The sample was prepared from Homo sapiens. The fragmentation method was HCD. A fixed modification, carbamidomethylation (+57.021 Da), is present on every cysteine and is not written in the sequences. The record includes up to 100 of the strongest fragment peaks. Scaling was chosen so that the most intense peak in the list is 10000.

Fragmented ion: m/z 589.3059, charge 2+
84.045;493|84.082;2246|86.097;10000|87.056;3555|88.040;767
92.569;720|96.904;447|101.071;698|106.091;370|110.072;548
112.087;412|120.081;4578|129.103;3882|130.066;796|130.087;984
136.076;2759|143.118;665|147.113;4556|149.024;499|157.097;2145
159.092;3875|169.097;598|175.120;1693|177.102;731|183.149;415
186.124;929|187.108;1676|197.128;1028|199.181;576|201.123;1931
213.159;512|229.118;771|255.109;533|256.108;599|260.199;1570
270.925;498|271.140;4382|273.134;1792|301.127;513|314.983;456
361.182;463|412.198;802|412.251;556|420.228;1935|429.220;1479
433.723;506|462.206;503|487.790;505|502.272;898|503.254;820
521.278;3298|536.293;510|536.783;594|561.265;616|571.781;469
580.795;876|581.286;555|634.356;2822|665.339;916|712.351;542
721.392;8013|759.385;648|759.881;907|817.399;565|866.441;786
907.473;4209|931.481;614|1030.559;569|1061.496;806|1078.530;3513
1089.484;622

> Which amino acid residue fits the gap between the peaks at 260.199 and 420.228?
The residue mass of cysteine (C) with carbamidomethylation is 160.031, which matches the gap of 160.029.

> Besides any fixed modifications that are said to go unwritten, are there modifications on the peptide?
Nope.

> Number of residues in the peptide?
Number of residues: 10.

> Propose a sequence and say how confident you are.
  VGNWSLTCLK (confidence 99%)

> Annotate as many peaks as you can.
147.11 is y1, 260.20 is y2, 420.23 is y3, 521.28 is y4, 634.36 is y5, 721.39 is y6, 907.47 is y7, 1078.53 is y9, 157.10 is b2, 271.14 is b3, 130.09 is y1-NH3, 1061.50 is y9-NH3, 129.10 is a2, 580.80 is parent-NH3++, 201.12 is internal SL, 273.13 is internal NW-CO, 301.13 is internal NW, 84.08 is imm K-NH3, 86.10 is imm L/I, 87.06 is imm N, 159.09 is imm W

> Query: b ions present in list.
b2 and b3.